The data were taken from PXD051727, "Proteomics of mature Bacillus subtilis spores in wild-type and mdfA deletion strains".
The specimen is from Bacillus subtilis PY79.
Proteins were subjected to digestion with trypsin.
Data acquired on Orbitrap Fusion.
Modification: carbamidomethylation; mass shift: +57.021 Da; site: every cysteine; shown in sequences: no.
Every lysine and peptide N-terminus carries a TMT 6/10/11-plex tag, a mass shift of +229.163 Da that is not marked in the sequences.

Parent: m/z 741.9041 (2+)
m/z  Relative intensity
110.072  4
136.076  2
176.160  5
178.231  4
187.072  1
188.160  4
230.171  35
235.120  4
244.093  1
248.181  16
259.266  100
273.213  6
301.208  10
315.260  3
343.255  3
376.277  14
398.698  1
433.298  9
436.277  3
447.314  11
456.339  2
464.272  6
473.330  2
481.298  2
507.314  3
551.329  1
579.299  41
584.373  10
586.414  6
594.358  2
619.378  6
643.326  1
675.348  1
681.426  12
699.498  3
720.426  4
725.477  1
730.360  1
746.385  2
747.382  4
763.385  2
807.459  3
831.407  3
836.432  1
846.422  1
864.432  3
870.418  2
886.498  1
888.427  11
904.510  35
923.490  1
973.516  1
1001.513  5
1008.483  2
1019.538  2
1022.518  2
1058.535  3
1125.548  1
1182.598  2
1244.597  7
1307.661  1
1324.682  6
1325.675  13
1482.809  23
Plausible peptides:
1. AYDPSTWGK, probability 99%
Theoretical neutral mass: 1481.7920 Da
Intensity explained: 44%
Cleavages seen: 8 of 8
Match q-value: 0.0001
Protein: Pectate lyase (pel, P39116)
Organism: Bacillus subtilis
Precursor neutral mass: 1481.794 Da
Residues the ladder does not order: none
Annotation: b(3) at 579.299, tag ion at 230.171, y(6) at 904.510, p at 1482.809, y(1) at 376.277, b(1) at 301.208, y(2) at 433.298, y(3) at 619.378, b(2) at 464.272, a(1) at 273.213, y(4) at 720.426, b(6) at 864.432, a(2) at 436.277, y(5) at 807.459, y(7) at 1019.538, y(8) at 1182.598, imm(Y) at 136.076, b(5) at 763.385, b(6)-18 at 846.422, y(6)-18 at 886.498, a(6) at 836.432